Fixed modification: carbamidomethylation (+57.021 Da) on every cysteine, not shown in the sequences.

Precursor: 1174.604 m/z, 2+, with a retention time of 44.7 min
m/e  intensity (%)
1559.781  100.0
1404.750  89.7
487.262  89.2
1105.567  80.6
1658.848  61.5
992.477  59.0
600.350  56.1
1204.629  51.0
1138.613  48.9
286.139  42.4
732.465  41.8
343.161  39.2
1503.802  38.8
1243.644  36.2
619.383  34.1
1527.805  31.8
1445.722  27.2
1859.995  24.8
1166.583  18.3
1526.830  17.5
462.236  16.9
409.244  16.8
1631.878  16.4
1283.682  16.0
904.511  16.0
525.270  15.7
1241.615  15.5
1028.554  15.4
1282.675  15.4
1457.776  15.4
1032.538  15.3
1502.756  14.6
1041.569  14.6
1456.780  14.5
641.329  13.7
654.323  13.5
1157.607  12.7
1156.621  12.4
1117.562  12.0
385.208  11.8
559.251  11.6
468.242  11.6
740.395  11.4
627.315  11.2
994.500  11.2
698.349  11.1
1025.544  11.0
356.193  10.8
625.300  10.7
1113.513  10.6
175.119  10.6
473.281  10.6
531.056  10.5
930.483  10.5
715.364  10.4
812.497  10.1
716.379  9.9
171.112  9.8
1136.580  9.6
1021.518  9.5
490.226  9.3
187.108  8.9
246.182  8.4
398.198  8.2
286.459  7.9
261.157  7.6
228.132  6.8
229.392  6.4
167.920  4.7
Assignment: DGLGFSIVGGYGSPHGDLPIYVK
Confidence: 99%
Molecular formula: C109H162N26O32; Explained intensity: 35%; Cleavages seen: 15 of 22; Protein match: Multiple PDZ domain protein (MPDZ, O75970); Protein positions: 1995-2017; Protein's organism: Homo sapiens
Assigned peaks:
* 1559.781 = y15
* 1658.848 = y16
* 1138.613 = y10
* 286.139 = b3
* 732.465 = y6
* 343.161 = b4
* 619.383 = y5
* 1445.722 = y13
* 462.236 = a5
* 409.244 = y3
* 1283.682 = y12 isotope
* 904.511 = y8
* 1282.675 = y12
* 1502.756 = y14
* 1041.569 = y9
* 559.251 = b6-H2O
* 994.500 = y19-H2O 2+
* 490.226 = b5
* 246.182 = y2
* 228.132 = internal GLG

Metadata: The sample under study is from Homo sapiens. Conditions of this sample: run type: fraction series; strain: Hep3B; material: cells; health: hepatocellular carcinoma; method: Q Exactive, data-dependent LC-MS/MS; fraction: fraction 12. The method of fragmentation was HCD.